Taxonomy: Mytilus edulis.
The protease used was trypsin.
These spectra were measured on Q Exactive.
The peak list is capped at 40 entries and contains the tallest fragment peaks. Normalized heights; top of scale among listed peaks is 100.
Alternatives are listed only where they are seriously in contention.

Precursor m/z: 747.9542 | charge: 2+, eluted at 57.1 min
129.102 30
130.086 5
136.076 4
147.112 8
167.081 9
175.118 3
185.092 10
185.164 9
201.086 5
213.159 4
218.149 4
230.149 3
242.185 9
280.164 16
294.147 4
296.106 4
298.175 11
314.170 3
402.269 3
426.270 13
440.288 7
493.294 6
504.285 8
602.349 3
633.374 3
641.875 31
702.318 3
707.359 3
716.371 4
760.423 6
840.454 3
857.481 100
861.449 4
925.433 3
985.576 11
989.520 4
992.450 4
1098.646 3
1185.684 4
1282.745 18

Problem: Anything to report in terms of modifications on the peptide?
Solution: None.

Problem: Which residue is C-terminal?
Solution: The residue is arginine (R).

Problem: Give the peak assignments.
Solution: 175.118 = y1 +R | 760.423 = y8 | 857.481 = y9 +P | 985.576 = y10 +K | 493.294 = y10++ | 1185.684 = y12 +SL | 1282.745 = y13 +P | 641.875 = y13++ | 213.159 = b2 +IV | 840.454 = y9-NH3 | 185.164 = a2 | 167.081 = PS-H2O internal | 185.092 = PS internal | 242.185 = LK internal | 280.164 = PSL-H2O internal | 298.175 = PSL internal | 426.270 = PSLK internal

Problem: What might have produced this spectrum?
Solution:
- IVPSLKPGAGVVTTR	confident
Probable second peptide in the scan: EALEKEYEPLM(ox)K, charge 2, m/z 748.37; its peaks: 147.112 = y1 | 201.086 = b2 | 294.147 = y2 | 314.170 = b3 | 504.285 = y4 | 925.433 = y7 | 992.450 = b8